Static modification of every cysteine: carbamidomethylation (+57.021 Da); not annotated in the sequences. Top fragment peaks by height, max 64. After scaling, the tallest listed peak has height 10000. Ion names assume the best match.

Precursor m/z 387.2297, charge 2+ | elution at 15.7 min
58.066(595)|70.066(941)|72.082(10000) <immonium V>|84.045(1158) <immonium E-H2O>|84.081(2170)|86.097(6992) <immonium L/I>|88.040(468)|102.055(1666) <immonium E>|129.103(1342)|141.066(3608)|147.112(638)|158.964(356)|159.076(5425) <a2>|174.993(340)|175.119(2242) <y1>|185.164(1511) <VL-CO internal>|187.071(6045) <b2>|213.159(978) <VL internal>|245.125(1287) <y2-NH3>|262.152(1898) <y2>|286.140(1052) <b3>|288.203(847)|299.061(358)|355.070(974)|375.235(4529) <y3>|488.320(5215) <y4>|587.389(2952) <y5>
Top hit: GEVLISR - very high
Modifications: none
Calculated monoisotopic mass: 772.4443 Da
Matched intensity: 81%
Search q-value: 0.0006
Observed mass: 772.445 Da

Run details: The biological material was derived from Homo sapiens. Experimental condition: strain: SW1353; material: isolated ribosomes (cytoplasmic fraction); treatment: control (medium refresh); time: 3 days; medium: DMEM high glucose with 10% fetal calf serum; extract: sucrose cushion ribosome pellet. Proteolysis: trypsin. Acquired on Q Exactive HF.